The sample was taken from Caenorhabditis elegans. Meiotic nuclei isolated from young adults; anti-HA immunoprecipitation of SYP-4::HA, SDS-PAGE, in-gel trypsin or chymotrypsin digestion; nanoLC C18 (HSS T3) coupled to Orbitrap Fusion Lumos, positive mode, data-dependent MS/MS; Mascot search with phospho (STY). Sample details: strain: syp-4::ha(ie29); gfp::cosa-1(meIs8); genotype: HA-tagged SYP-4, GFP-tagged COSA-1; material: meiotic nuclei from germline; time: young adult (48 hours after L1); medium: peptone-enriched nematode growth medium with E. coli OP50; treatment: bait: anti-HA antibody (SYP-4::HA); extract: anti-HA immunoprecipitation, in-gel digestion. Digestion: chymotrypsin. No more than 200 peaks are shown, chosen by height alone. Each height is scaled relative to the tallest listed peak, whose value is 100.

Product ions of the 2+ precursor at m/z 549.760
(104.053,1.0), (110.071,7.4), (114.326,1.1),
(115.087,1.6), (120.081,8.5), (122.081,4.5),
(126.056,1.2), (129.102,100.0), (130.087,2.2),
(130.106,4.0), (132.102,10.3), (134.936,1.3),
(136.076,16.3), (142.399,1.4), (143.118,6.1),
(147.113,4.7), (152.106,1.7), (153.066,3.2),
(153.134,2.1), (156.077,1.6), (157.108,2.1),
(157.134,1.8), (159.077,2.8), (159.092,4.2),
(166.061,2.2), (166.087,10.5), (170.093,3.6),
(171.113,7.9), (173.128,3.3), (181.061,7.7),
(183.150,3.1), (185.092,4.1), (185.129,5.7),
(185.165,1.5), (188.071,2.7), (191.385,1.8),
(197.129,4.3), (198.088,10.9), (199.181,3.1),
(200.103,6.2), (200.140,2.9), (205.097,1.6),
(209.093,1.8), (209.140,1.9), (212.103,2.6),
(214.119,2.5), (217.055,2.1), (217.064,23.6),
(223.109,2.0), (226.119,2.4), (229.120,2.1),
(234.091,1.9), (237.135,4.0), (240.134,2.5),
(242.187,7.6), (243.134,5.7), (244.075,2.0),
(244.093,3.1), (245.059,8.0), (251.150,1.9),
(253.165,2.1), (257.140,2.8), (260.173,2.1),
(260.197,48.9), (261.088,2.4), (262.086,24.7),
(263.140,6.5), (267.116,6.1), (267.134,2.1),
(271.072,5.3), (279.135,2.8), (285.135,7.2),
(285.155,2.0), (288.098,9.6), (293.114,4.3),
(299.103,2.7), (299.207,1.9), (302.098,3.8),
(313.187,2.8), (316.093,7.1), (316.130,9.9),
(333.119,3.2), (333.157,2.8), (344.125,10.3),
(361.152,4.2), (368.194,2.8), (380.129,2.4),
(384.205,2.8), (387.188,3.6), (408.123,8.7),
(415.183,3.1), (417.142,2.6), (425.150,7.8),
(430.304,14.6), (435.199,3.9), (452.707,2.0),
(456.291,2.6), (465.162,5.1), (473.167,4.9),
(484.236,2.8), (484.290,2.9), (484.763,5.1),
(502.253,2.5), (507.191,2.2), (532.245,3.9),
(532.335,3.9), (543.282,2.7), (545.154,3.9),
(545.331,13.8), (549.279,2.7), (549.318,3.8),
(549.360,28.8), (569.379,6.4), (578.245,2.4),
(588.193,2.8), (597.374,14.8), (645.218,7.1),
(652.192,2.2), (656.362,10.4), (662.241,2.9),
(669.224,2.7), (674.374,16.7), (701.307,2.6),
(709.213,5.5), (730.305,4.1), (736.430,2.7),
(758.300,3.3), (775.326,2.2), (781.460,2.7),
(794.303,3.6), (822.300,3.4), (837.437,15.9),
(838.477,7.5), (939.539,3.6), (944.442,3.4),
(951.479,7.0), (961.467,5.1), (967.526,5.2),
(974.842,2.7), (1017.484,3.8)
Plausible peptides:
1. M[+15.9949]NYEDGLKL, 99%
Modified residues: oxidation on M1 | Chemical formula: C47H75N11O17S | Theoretical neutral mass: 1097.5063 Da | Bond coverage: 7 of 8 | Protein: Uncharacterized protein F10E9.4 (F10E9.4, P34398) | Protein's organism: Caenorhabditis elegans | Observed mass: 1097.505 Da | Order not shown by the fragments: G6-L7
Marked peaks: M immonium (104.053), y1 (132.102), Y immonium (136.076), b2-CH4SO (198.088), a2 (234.091), y2-H2O (242.187), b2-H2O (244.075), b2-NH3 (245.059), y2 (260.197), b2 (262.086), internal GLK (299.207), internal EDG (302.098), b3-CH4SO (361.152), b3-NH3 (408.123), internal EDGL (415.183), b3 (425.150), y4 (430.304), internal YEDG (465.162), y5 (545.331), b5-NH3 (652.192), y6-H2O (656.362), b6-CH4SO (662.241), b5 (669.224), y6 (674.374), b6-NH3 (709.213), b7-CH4SO (775.326), b7-NH3 (822.300), y7 (837.437), y8 (951.479)